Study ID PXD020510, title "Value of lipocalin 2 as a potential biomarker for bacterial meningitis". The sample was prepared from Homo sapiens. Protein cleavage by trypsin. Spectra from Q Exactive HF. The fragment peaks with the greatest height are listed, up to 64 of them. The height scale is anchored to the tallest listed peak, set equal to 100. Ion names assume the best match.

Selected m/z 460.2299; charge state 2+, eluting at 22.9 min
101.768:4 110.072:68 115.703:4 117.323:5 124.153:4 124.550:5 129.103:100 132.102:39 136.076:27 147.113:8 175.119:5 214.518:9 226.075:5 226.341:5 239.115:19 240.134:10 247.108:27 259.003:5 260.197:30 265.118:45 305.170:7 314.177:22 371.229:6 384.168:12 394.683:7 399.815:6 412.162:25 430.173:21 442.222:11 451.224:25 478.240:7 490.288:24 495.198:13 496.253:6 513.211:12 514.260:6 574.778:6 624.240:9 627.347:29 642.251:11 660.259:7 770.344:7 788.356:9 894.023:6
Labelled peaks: [(132.10, "y1 +L"), (260.20, "y2 +K"), (490.29, "y4 +TE"), (627.35, "y5 +H"), (314.18, "y5(2+)"), (430.17, "b3 +EYH"), (660.26, "b5 +TE"), (788.36, "b6 +K"), (394.68, "b6(2+)"), (371.23, "y3-H2O"), (305.17, "y5-H2O(2+)"), (412.16, "b3-H2O"), (513.21, "b4-H2O"), (642.25, "b5-H2O"), (770.34, "b6-H2O"), (265.12, "a2"), (451.22, "p-H2O(2+)"), (239.12, "internal HT"), (496.25, "internal HTEK"), (110.07, "Imm-H"), (136.08, "Imm-Y")]
Sequence: EYHTEKL
Certainty: 90%
PTMs: none
Molecular formula: C41H62N10O14
Theoretical neutral mass: 918.4447 Da
Mass error: +0.6 ppm
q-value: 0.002
Protein match: Fibrinogen alpha chain (FGA, P02671)
Organism: Homo sapiens
Order not fixed by the main ion series: E1-Y2, T4-E5